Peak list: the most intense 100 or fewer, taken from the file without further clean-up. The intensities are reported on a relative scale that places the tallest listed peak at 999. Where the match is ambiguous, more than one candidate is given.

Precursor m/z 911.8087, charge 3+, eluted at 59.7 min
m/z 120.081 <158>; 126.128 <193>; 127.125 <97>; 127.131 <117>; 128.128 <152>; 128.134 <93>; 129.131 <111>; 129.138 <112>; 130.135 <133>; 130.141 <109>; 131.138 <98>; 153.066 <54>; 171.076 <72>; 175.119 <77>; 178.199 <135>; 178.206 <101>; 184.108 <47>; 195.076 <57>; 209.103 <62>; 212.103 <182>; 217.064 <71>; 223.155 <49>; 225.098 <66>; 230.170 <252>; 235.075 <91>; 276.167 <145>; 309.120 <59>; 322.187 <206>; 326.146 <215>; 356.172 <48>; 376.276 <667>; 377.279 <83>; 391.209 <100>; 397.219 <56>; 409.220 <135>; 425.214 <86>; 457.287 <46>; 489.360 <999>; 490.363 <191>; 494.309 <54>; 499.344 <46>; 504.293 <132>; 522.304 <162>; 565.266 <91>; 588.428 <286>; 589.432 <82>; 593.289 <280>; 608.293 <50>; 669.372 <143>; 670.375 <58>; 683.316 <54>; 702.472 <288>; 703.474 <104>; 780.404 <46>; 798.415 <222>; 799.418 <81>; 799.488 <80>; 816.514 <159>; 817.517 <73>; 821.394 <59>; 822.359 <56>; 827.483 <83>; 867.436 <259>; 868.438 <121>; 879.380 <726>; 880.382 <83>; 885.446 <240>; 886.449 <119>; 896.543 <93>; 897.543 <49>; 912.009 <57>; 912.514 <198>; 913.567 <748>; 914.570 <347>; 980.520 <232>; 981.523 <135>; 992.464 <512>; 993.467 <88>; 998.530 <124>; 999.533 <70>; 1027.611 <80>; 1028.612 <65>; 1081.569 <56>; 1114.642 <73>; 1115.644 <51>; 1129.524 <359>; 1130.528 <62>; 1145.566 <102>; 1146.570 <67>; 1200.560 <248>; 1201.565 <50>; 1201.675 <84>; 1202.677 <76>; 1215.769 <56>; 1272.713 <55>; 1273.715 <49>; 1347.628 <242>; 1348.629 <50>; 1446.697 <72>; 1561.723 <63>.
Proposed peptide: LAHSLFESIM[+15.9949]STQASSNPNNVLK[+229.1629]
P(correct): 99%
Competing matches: nothing close
Elemental formula: C115[13C]4H194N31[15N]O39S
Monoisotopic mass: 2732.4006 Da
Matched intensity: 70%
Backbone bonds with an ion: 18 of 22
Fragment ions: 376.276 is y1, 489.360 is y2, 588.428 is y3, 702.472 is y4, 816.514 is y5, 913.567 is y6, 457.287 is y6^2+, 1027.611 is y7, 1114.642 is y8, 1201.675 is y9, 1272.713 is y10, 322.187 is b3, 409.220 is b4, 522.304 is b5, 669.372 is b6, 798.415 is b7, 885.446 is b8, 998.530 is b9, 1145.566 is b10, 799.488 is y5-NH3, 896.543 is y6-NH3, 391.209 is b4-H2O, 504.293 is b5-H2O, 780.404 is b7-H2O, 867.436 is b8-H2O, 980.520 is b9-H2O, 1081.569 is b10-CH4SO, 494.309 is a5, 184.108 is internal-NP-CO, 209.103 is internal-AH, 212.103 is internal-NP, 217.064 is internal-M[+15.9949]S-H2O, 225.098 is internal-HS, 235.075 is internal-M[+15.9949]S, 326.146 is internal-NPN, 425.214 is internal-PNNV, 120.081 is immonium F, 230.170 is whole tag, 126.128 is reporter ion, 127.125 is reporter ion, 127.131 is reporter ion, 128.128 is reporter ion, 128.134 is reporter ion, 129.131 is reporter ion, 129.138 is reporter ion, 130.135 is reporter ion, 130.141 is reporter ion, 131.138 is reporter ion, 377.279 is y1 M+1, 490.363 is y2 M+1, 589.432 is y3 M+1, 670.375 is b6 M+1, 703.474 is y4 M+1, 799.418 is b7 M+1, 817.517 is y5 M+1, 868.438 is b8-H2O M+1, 886.449 is b8 M+1, 897.543 is y6-NH3 M+1, 914.570 is y6 M+1, 981.523 is b9-H2O M+1, 999.533 is b9 M+1, 1028.612 is y7 M+1, 1115.644 is y8 M+1, 1146.570 is b10 M+1, 1202.677 is y9 M+1, 1273.715 is y10 M+1

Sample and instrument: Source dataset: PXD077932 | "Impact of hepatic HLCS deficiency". The sample derives from Mus musculus. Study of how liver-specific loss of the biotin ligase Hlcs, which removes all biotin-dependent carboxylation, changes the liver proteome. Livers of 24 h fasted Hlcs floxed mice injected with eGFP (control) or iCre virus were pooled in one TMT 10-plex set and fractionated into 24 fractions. Sample conditions: run type: fraction series; material: liver; genotype: Hlcs floxed; time: 24 h fasted; tmt mix: eGFP-injected control and iCre-injected Hlcs liver knockout; fraction: 8. Protein cleavage by trypsin. Peptides were fragmented with HCD and the spectra were recorded on Orbitrap Fusion Lumos.